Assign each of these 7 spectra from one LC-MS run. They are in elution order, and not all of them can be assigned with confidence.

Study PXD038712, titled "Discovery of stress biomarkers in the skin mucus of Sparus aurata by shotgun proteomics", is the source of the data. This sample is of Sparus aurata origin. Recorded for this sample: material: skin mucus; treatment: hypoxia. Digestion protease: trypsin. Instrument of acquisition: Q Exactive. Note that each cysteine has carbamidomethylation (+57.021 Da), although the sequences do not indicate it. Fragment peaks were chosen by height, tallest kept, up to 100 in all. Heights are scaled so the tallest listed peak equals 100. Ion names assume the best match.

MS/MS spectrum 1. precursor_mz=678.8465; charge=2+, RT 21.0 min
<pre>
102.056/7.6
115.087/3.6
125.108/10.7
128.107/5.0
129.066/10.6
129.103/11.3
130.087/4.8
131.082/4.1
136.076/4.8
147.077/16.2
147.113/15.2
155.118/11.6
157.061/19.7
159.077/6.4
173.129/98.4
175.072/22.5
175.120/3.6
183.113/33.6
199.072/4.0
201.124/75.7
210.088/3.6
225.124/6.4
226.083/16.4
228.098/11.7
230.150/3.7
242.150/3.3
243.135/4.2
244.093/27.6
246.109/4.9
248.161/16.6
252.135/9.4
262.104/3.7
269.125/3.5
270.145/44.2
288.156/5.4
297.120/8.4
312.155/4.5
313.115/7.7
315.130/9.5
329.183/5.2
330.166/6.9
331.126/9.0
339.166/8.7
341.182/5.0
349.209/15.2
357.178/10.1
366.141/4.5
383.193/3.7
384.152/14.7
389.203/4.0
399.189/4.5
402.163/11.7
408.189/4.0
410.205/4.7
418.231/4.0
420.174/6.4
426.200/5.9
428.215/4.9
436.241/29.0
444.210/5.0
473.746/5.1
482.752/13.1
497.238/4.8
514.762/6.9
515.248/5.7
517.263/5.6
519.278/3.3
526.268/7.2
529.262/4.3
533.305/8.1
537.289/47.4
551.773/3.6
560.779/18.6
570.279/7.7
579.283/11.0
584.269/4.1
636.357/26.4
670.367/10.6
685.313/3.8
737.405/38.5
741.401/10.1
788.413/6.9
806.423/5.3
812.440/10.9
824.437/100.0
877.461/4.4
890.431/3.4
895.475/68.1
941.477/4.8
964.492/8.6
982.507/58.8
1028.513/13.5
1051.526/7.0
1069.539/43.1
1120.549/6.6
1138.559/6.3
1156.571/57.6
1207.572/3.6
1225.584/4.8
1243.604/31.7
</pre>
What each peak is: -
Proposed sequence: no reliable match
Measured neutral mass: 1355.678 Da
A peptide near this m/z would explain some peaks: TVESEAAHGTVTR, 2+, precursor 679.34. Ions: y(1) 175.120, b(2) 201.124, b(3) 330.166, y(5) 533.305, y(6) 670.367, y(7) 741.401, y(8) 812.440, y(9) 941.477, y(10) 1028.513

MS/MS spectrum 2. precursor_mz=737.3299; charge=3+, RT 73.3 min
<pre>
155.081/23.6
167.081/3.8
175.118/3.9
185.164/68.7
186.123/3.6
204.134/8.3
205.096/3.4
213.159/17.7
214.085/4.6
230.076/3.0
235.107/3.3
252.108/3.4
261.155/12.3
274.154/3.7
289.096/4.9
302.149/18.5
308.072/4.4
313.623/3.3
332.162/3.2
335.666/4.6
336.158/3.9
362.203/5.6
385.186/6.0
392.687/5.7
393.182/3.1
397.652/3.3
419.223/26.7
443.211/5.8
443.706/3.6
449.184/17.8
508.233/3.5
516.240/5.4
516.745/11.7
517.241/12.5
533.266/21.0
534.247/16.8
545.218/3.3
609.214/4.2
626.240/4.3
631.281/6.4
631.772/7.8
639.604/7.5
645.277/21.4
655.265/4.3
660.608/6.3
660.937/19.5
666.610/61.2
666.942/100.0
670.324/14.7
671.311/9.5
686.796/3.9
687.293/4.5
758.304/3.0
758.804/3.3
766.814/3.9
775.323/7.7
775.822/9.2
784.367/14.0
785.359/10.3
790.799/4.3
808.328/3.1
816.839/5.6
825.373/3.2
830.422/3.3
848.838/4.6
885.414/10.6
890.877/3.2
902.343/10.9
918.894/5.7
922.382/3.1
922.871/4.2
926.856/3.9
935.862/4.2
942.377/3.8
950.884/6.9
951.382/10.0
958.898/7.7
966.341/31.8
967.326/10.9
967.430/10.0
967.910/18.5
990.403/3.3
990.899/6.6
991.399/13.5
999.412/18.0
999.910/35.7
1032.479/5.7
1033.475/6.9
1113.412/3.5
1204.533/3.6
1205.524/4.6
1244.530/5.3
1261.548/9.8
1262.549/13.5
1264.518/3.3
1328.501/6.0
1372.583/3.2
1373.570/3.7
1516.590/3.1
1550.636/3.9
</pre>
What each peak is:
204.134 → y(2)
261.155 → y(3)
362.203 → y(4)
419.223 → y(5)
533.266 → y(6)
670.324 → y(7)
335.666 → y(7) 2+
784.367 → y(8)
392.687 → y(8) 2+
885.414 → y(9)
443.211 → y(9) 2+
1032.479 → y(10)
516.745 → y(10) 2+
1204.533 → y(12)
1261.548 → y(13)
631.281 → y(13) 2+
775.323 → y(15) 2+
848.838 → y(16) 2+
922.382 → y(17) 2+
950.884 → y(18) 2+
999.412 → y(19) 2+
666.610 → y(19) 3+
213.159 → b(2)
186.123 → y(2)-H2O
516.240 → y(6)-NH3
508.233 → y(10)-NH3 2+
1244.530 → y(13)-NH3
1372.583 → y(14)-NH3
686.796 → y(14)-NH3 2+
766.814 → y(15)-NH3 2+
816.839 → y(16)-CH4SO 2+
942.377 → y(18)-NH3 2+
990.403 → y(19)-H2O 2+
990.899 → y(19)-NH3 2+
185.164 → a(2)
230.076 → internal GGD
302.149 → internal PGF
449.184 → internal PGFM[Oxidation]
609.214 → internal PGFM[Oxidation]C
666.942 → y(19) 3+ 13C
687.293 → y(14)-NH3 2+ 13C
775.822 → y(15) 2+ 13C
951.382 → y(18) 2+ 13C
991.399 → y(19)-NH3 2+ 13C
999.910 → y(19) 2+ 13C
1033.475 → y(10) 13C
1262.549 → y(13) 13C
Proposed sequence: VIPGFM[Oxidation]CQGGDFTNHNGTGGK (99%)
Mods: oxidation on M6; Measured neutral mass: 2208.968 Da

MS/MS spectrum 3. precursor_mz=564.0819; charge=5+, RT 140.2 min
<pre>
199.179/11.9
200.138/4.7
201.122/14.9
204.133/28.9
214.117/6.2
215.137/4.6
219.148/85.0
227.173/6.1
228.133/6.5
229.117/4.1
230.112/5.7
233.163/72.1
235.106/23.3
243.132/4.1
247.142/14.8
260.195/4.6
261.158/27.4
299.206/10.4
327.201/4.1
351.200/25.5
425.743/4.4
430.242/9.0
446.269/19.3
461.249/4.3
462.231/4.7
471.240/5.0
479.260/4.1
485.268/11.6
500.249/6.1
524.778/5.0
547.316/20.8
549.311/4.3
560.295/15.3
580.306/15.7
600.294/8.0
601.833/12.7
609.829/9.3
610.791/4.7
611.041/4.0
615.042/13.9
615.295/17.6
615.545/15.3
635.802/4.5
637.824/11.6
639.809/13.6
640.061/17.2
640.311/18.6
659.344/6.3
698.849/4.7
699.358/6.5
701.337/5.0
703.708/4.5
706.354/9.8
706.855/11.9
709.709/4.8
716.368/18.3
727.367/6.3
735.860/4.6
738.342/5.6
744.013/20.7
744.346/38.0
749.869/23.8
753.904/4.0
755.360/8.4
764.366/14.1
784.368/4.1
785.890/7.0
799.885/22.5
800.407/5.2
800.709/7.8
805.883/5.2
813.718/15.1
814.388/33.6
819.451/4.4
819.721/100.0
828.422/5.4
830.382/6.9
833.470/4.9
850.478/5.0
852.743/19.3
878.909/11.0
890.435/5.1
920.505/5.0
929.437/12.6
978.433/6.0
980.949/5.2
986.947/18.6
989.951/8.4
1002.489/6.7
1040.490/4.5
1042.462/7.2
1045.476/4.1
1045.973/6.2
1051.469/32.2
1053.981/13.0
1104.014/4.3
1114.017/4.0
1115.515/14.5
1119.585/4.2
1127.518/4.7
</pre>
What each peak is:
204.133 → y(2)
351.200 → y(3)
479.260 → y(4)
580.306 → y(5)
727.367 → y(6)
890.435 → y(7)
637.824 → y(10) 2+
706.354 → y(11) 2+
471.240 → y(11) 3+
749.869 → y(12) 2+
500.249 → y(12) 3+
814.388 → y(13) 2+
878.909 → y(14) 2+
929.437 → y(15) 2+
986.947 → y(16) 2+
1051.469 → y(17) 2+
1115.515 → y(18) 2+
744.013 → y(18) 3+
800.709 → y(20) 3+
819.721 → y(21) 3+
852.743 → y(22) 3+
261.158 → b(2)
461.249 → y(4)-H2O
462.231 → y(4)-NH3
805.883 → y(13)-NH3 2+
978.433 → y(16)-NH3 2+
1042.462 → y(17)-H2O 2+
233.163 → a(2)
214.117 → internal VGG
219.148 → internal FV-CO
228.133 → internal GGI
230.112 → internal TQ
247.142 → internal FV
299.206 → internal GIK
327.201 → internal VGGI
706.855 → y(11) 2+ 13C
744.346 → y(18) 3+ 13C
Proposed sequence: IFVGGIKEDTEESHLRDYFTQFGK (99%)
Mods: none; Measured neutral mass: 2815.373 Da

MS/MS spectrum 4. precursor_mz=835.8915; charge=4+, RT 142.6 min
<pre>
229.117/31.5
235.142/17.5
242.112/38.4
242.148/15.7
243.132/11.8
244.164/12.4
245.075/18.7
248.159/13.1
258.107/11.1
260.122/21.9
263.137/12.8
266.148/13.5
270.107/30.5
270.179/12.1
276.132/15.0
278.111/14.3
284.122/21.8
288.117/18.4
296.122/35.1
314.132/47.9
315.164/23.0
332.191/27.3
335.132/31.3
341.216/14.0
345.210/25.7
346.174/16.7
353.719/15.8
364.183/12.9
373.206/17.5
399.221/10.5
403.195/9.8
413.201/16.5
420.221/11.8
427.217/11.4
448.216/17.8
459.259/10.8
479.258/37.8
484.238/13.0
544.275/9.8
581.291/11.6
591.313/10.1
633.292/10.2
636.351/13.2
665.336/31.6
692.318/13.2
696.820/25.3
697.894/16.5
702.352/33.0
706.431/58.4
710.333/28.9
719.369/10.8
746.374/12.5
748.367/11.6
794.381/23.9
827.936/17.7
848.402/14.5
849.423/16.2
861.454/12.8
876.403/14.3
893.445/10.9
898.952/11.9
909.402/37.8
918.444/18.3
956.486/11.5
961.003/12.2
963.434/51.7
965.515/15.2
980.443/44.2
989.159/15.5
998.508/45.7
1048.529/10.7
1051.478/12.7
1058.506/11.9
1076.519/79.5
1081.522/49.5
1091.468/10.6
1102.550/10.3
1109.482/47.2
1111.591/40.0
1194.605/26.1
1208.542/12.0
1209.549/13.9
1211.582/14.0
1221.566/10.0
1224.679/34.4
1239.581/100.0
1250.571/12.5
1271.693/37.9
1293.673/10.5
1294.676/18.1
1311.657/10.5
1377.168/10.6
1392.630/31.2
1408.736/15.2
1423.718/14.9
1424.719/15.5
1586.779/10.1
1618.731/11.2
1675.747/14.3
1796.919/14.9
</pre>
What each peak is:
332.191 → y(3)
479.258 → y(4)
665.336 → y(5)
794.381 → y(6)
909.402 → y(7)
980.443 → y(8)
1109.482 → y(9)
1208.542 → y(10)
1392.630 → y(12)
696.820 → y(12) 2+
1618.731 → y(14)
1675.747 → y(15)
1051.478 → y(19) 2+
591.313 → b(5)
719.369 → b(6)
848.402 → b(7)
963.434 → b(8)
1076.519 → b(9)
1239.581 → b(10)
315.164 → y(3)-NH3
1091.468 → y(9)-H2O
314.132 → b(3)-NH3
427.217 → b(4)-NH3
1058.506 → b(9)-H2O
1221.566 → b(10)-H2O
1048.529 → a(9)
1211.582 → a(10)
284.122 → internal GPE
413.201 → internal EPSV
484.238 → internal PDTIG
581.291 → internal PDTIGP
1209.549 → y(10) 13C
Proposed sequence: KSDLFQEDLYPDTIGPEPSVEADEWFQGK (99%)
Mods: none; Measured neutral mass: 3339.537 Da

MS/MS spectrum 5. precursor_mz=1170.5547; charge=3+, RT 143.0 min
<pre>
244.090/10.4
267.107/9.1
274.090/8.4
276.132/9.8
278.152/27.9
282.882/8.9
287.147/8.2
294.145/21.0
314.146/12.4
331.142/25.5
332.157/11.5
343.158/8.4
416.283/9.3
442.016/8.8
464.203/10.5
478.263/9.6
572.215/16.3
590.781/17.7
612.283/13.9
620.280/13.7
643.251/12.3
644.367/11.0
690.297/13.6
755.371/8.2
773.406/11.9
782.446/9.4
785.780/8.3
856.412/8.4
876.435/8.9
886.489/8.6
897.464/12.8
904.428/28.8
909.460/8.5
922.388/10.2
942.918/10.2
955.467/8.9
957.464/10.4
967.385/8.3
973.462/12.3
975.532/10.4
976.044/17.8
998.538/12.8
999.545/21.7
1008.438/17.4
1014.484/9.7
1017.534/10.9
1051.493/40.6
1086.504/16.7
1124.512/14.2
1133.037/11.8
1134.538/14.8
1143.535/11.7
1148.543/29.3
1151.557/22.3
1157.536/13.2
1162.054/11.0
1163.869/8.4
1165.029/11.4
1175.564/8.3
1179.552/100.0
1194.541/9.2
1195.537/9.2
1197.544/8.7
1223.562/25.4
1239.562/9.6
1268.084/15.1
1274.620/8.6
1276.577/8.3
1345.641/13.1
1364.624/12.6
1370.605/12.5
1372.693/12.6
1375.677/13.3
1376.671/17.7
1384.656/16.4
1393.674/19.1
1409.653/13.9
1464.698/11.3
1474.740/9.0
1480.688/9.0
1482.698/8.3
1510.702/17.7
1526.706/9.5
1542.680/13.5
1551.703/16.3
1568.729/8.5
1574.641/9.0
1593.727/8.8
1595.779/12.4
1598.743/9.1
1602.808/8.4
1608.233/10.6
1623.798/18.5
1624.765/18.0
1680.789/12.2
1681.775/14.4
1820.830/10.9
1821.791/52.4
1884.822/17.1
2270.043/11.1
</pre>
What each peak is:
278.152 → y(2)
478.263 → y(4)
755.371 → y(6)
856.412 → y(7)
957.464 → y(8)
1086.504 → y(9)
1223.562 → y(10)
612.283 → y(10) 2+
1393.674 → y(12)
1464.698 → y(13)
1680.789 → y(15)
1884.822 → y(17)
942.918 → y(17) 2+
1681.775 → y(29) 2+
464.203 → b(3)
690.297 → b(5)
1375.677 → y(12)-H2O
1820.830 → y(17)-CH4SO
287.147 → b(2)-NH3
2270.043 → b(20)-NH3
1268.084 → b(22)-H2O 2+
1608.233 → b(28)-NH3 2+
1376.671 → y(12)-H2O 13C
Proposed sequence: FRCPETVFQP[Oxidation]SFIGM[Oxidation]ESAGIHETTYNSIMK (55%); else FRCP[Oxidation]ETVFQPSFIGM[Oxidation]ESAGIHETTYNSIMK (35%)
The fragments leave the site open.
Measured neutral mass: 3508.642 Da
Likely co-fragmented peptide: CGLVPVMVEQYDEAQCGTTGGTASSYYAVAVVK, 3+, precursor 1170.88. Ions: b(3) 331.142, y(4) 416.283, y(9) 999.545, y(14) 1372.693

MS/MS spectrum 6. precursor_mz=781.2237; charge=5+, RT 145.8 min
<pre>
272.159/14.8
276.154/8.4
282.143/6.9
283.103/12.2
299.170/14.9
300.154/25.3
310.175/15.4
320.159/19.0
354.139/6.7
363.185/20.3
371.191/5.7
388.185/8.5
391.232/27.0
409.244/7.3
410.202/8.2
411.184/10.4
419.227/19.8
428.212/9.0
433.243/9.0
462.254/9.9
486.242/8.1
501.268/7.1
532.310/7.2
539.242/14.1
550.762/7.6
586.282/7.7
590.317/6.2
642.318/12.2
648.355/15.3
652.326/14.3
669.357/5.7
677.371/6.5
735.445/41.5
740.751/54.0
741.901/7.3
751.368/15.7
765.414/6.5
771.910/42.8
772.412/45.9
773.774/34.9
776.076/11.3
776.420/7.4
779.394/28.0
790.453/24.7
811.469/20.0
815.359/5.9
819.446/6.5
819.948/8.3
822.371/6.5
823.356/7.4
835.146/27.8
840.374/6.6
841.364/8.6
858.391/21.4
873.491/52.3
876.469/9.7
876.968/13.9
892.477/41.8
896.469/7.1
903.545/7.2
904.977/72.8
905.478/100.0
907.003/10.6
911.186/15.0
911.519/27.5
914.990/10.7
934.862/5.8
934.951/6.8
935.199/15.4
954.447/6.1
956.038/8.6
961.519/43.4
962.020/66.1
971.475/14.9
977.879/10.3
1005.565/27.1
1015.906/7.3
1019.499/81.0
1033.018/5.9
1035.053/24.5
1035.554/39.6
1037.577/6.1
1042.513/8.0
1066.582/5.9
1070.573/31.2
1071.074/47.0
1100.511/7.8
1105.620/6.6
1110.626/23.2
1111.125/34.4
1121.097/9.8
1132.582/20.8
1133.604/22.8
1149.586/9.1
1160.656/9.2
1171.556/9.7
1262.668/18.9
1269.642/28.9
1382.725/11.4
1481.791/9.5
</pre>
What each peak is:
310.175 → y(2)
409.244 → y(3)
652.326 → y(5)
765.414 → y(6)
735.445 → y(12) 2+
1110.626 → y(19) 2+
740.751 → y(19) 3+
773.774 → y(20) 3+
811.469 → y(21) 3+
835.146 → y(22) 3+
873.491 → y(23) 3+
911.186 → y(24) 3+
934.862 → y(25) 3+
977.879 → y(26) 3+
858.391 → b(9)
971.475 → b(10)
1100.511 → b(11)
1171.556 → b(12)
391.232 → y(3)-H2O
283.103 → b(3)-H2O
354.139 → b(4)-H2O
840.374 → b(9)-H2O
841.364 → b(9)-NH3
954.447 → b(10)-NH3
282.143 → internal PPS
300.154 → internal ALD
371.191 → internal ALDA
911.519 → y(24) 3+ 13C
935.199 → y(25) 3+ 13C
1111.125 → y(19) 2+ 13C
Proposed sequence: EGNANGTTLLEALDAIVPPSRPTDKPLRLPLQDVYK (90%)
Mods: none; Measured neutral mass: 3901.082 Da

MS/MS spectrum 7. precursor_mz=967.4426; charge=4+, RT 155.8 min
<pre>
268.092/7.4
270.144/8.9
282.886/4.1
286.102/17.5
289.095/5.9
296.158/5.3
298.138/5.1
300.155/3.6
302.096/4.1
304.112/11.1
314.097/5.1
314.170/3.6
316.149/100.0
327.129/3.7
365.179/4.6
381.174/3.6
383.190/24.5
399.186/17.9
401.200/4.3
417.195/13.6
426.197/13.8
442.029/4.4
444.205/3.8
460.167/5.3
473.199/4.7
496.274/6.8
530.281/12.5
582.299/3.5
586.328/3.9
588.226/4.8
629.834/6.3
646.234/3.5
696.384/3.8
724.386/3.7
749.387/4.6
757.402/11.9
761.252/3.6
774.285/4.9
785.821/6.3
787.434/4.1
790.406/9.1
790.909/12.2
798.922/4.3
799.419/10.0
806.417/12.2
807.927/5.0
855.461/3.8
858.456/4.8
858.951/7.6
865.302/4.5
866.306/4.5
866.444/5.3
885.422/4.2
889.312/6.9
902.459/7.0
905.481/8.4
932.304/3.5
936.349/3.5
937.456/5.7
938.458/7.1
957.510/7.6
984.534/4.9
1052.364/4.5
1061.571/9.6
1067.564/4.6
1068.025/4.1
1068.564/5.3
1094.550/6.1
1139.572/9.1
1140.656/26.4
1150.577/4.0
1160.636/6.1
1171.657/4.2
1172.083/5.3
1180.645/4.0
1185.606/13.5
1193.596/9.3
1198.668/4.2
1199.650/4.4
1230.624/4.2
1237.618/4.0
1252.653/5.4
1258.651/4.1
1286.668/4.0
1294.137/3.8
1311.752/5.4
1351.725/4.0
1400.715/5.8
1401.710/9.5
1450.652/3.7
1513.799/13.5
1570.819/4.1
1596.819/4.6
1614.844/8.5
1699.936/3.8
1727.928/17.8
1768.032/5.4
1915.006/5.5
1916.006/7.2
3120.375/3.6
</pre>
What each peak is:
316.149 → y(3)
444.205 → y(4)
304.112 → b(3)
417.195 → b(4)
530.281 → b(5)
902.459 → b(8)
586.328 → b(10) 2+
1286.668 → b(11)
1400.715 → b(12)
1513.799 → b(13)
757.402 → b(13) 2+
1614.844 → b(14)
807.927 → b(14) 2+
1727.928 → b(15)
957.510 → b(16) 2+
298.138 → y(3)-H2O
426.197 → y(4)-H2O
286.102 → b(3)-H2O
399.186 → b(4)-H2O
798.922 → b(14)-H2O 2+
799.419 → b(14)-NH3 2+
855.461 → b(15)-H2O 2+
1699.936 → a(15)
289.095 → internal CQ
302.096 → internal DGE
460.167 → internal DSEQ
473.199 → internal SEQQ
1401.710 → b(12) 13C
Proposed sequence: DSTLIMQLLRDNLTLWTSDSCQADGEDSEQQPAE (90%)
Mods: only the fixed ones; Measured neutral mass: 3865.741 Da